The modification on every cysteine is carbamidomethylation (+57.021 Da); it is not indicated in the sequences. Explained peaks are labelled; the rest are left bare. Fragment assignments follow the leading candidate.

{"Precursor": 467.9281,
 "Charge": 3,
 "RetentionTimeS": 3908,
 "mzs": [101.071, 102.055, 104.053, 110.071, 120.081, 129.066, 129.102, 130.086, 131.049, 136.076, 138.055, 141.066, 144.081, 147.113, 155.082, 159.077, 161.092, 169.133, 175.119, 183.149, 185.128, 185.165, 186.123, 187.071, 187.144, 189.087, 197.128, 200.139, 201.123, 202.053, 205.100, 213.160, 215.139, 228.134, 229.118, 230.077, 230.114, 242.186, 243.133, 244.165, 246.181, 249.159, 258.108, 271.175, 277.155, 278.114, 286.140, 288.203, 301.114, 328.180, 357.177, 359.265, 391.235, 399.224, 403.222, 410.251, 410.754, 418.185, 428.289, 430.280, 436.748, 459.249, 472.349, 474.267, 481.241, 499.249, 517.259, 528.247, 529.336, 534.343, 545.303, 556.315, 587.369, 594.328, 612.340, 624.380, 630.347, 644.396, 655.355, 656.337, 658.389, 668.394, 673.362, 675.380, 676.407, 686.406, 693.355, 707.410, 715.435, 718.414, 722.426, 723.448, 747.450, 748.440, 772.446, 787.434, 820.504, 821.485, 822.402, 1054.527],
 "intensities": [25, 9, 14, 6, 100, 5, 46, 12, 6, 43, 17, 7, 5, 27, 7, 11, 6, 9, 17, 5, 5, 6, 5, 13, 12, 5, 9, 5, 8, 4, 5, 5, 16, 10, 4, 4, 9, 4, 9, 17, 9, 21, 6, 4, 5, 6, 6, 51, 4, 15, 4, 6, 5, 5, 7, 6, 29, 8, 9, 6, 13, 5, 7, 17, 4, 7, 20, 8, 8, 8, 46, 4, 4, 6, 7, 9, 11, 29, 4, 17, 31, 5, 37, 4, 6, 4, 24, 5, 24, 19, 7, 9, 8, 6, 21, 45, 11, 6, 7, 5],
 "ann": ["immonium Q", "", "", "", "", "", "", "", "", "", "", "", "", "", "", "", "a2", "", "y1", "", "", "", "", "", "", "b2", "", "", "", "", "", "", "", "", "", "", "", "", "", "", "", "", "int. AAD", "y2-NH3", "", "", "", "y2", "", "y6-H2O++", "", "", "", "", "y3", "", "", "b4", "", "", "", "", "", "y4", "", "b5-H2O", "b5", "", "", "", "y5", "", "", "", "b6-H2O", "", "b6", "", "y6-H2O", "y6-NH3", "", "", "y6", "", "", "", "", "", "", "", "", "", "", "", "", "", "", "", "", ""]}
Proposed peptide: TSTQVLVQAADLR - confident, 99%
PTMs: none
Formula: C59H104N18O21
Calculated monoisotopic mass: 1400.7623 Da
Order not shown by the fragments: T1-S2, T3-Q4
Probable second peptide in the scan: LKIETTAGDIIVK, 3+, precursor 467.62. Ions: y1 147.113, b2 242.186, y2 246.181, y3 359.265, y4 472.349, y6 644.396, b6 686.406, y7 715.435

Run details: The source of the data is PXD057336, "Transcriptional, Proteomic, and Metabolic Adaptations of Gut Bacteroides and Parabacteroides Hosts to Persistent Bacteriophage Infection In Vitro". Proteolysis was carried out with trypsin. Spectra from Orbitrap Exploris 480, fragmentation method HCD.